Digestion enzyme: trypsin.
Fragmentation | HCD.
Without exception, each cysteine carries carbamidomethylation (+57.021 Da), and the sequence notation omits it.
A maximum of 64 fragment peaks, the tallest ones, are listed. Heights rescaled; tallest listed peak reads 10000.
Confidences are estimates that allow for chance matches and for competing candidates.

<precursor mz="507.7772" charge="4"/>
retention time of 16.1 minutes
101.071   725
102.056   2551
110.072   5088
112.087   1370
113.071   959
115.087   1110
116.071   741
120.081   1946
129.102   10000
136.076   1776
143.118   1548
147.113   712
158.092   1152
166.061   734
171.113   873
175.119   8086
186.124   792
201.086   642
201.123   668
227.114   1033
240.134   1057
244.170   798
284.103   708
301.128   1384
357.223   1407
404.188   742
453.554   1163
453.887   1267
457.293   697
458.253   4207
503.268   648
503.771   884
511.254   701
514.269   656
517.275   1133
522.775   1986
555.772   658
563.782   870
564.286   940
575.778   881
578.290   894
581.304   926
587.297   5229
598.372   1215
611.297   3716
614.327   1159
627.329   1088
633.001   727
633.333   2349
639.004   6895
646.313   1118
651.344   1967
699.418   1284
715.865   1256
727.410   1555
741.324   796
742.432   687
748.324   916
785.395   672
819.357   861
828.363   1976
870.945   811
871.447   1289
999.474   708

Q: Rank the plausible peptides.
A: LSRLQEKEELRELNDR [99%]

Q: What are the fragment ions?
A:
m/z 101.071: imm(Q)
m/z 102.056: imm(E)
m/z 112.087: imm(R-NH3)
m/z 158.092: y1-NH3
m/z 175.119: y1
m/z 201.123: b2
m/z 357.223: b3
m/z 404.188: y3
m/z 458.253: y7^2+
m/z 517.275: y4
m/z 522.775: y8^2+
m/z 578.290: y9-H2O^2+
m/z 587.297: y9^2+
m/z 598.372: b5
m/z 639.004: y15^3+
m/z 646.313: y5
m/z 651.344: y10^2+
m/z 699.418: a6
m/z 715.865: y11^2+
m/z 727.410: b6
m/z 785.395: y6-NH3